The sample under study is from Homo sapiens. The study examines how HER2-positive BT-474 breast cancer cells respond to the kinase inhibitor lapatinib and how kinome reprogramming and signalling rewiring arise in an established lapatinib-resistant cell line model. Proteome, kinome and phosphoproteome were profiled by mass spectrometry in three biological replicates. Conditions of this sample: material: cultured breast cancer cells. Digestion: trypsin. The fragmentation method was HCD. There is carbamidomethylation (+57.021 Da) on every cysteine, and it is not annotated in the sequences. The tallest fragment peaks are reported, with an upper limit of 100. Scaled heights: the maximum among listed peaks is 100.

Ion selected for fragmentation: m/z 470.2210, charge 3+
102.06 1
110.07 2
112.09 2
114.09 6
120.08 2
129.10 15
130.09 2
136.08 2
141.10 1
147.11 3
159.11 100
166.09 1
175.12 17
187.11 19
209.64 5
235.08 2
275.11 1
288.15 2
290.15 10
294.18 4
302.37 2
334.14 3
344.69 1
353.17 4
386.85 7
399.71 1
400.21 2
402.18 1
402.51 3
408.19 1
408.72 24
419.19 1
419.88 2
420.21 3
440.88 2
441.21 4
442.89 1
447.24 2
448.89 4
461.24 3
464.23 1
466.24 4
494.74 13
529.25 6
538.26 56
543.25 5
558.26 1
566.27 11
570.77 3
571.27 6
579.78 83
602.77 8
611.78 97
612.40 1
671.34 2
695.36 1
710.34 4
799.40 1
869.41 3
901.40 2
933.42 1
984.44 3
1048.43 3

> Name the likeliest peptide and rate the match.
SVM[Oxidation]SGDQLREDR, probability 99%

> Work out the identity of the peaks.
102.06	imm. E
112.09	imm. R-NH3
159.11	a2+
175.12	y1+
187.11	b2+
235.08	internal M[Oxidation]S
288.15	y4++
290.15	y2+
334.14	b3+
344.69	y5++
399.71	y6-H2O++
408.19	y10+++
408.72	y6++
419.19	y3+
441.21	y11+++
448.89	p-CH4SO+++
466.24	y7++
494.74	y8++
529.25	y9-H2O++
538.26	y9++
558.26	y4-NH3+
579.78	y10-CH4SO++
602.77	y10-H2O++
611.78	y10++
671.34	y5-NH3+